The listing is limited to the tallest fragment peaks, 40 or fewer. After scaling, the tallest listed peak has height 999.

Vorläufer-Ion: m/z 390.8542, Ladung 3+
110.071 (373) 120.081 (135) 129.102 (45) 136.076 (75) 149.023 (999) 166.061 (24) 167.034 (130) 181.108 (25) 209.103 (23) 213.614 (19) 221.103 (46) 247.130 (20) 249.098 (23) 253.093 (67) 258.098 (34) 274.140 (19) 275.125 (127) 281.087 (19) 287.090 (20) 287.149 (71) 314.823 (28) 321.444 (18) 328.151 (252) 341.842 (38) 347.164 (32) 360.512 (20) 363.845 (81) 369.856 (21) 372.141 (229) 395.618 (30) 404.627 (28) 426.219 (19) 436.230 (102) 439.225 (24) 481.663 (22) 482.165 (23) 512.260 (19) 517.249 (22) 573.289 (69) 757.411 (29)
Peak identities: {"y3": 436.23, "y4": 573.29, "y4++": 287.15, "y6": 757.41, "y8++": 512.26, "y8+++": 341.84, "b2-CH4SO": 221.10, "imm(H)": 110.07, "imm(F)": 120.08}
Suggested sequence: M(ox)HEALHNRF
Probability correct: 99%
Modified residues: oxidation on M1; Chemical formula: C50H75N17O14S; Error: +0.6 ppm; Bonds covered: 4 of 8; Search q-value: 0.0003; Observed mass: 1169.541 Da; Residues the ladder does not order: H2-E3, A4-L5, N7-F9

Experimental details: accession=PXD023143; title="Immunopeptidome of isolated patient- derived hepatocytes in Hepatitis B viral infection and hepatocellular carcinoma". The sample under study is from Homo sapiens. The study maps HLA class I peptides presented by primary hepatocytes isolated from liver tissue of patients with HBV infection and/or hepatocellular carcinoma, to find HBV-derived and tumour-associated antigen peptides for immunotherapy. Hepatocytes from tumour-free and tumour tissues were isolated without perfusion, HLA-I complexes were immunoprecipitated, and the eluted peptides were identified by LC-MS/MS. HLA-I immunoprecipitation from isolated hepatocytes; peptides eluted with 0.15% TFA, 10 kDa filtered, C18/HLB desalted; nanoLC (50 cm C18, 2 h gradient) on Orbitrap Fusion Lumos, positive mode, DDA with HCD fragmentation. Sample conditions: extract: HLA-I bound peptides (immunoprecipitation). The peptides were not produced by a protease digestion step. Recorded with HCD fragmentation (instrument: Orbitrap Fusion Lumos).